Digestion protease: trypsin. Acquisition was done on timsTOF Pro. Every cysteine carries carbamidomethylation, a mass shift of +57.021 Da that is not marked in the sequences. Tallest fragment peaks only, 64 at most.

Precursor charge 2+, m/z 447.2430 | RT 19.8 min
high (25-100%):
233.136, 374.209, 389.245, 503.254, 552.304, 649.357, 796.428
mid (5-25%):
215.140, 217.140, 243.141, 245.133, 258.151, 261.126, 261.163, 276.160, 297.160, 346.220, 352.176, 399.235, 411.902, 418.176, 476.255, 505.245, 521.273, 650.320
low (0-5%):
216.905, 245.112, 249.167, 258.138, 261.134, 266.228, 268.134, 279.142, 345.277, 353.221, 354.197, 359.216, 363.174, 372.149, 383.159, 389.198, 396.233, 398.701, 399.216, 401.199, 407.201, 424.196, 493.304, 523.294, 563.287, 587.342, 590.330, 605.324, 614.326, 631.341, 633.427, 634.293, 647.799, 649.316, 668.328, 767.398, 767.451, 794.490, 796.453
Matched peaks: 245.13 = b2, 261.13 = int PY, 276.16 = y2, 374.21 = int PYL, 389.25 = y3, 503.25 = int PYLE, 505.25 = b4, 552.30 = y4, 631.34 = y5-H2O, 649.36 = y5, 796.43 = y6
Best match: PFPYLEK, almost certain
Mods: none | Calculated mass: 892.4695 Da | Backbone bonds with an ion: 5 of 6 | Neutral mass: 892.471 Da | Order not fixed by the main ion series: E6-K7